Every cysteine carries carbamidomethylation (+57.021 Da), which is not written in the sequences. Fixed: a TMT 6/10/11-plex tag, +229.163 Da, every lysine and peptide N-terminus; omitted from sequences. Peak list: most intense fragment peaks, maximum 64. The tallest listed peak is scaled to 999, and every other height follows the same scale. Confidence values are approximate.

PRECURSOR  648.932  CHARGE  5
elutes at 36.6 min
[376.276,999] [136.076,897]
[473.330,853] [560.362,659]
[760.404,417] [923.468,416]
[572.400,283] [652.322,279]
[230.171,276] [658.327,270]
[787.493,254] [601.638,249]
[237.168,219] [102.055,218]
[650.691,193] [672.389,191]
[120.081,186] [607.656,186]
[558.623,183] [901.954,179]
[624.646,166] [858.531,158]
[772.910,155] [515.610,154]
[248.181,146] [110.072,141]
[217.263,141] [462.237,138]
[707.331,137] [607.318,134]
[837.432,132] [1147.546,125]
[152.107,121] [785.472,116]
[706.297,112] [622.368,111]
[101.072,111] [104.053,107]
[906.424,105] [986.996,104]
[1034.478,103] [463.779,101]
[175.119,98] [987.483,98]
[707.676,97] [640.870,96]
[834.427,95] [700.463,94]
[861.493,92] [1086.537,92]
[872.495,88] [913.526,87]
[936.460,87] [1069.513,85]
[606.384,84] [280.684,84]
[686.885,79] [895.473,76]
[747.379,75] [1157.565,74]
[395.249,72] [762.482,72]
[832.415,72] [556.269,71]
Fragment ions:
376.28 y1
473.33 y2
237.17 y2 2+
560.36 y3
280.68 y3 2+
861.49 y6
906.42 y14 2+
395.25 b3 2+
463.78 b4 2+
622.37 b7 2+
686.89 b8 2+
772.91 b10 2+
515.61 b10 3+
837.43 b11 2+
558.62 b11 3+
901.95 b12 2+
601.64 b12 3+
1069.51 b15 2+
936.46 b13-H2O 2+
987.00 b14-H2O 2+
987.48 b14-NH3 2+
102.06 immonium E
104.05 immonium M
110.07 immonium H
120.08 immonium F
230.17 whole tag
Top candidate: SKDHFGLEGDEESTM[Oxidation]LEDSVSPK - near certain, 99%
Chemical formula: C130[13C]12H225N30[15N]3O50S; Calculated mass: 3239.6112 Da; Intensity explained: 47%; Bonds covered: 13 of 22; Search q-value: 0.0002; Protein: Talin 1 (Tln1, G3V852); Protein positions: 454-476; Observed mass: 3239.624 Da; Residues the ladder does not order: S1-D3, F5-L7, S13-M15, L16-E17, D18-V20

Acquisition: The biological source of the sample is Rattus norvegicus. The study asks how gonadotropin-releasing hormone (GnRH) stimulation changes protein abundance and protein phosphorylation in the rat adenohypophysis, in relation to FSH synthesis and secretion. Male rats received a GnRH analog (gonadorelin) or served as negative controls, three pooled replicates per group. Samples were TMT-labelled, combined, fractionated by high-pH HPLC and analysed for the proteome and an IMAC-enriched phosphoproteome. Sample details: material: adenohypophysis; multiplexed conditions: negative control and GnRH (gonadorelin) treated. The digest was prepared with trypsin. Acquisition: HCD on Q Exactive HF.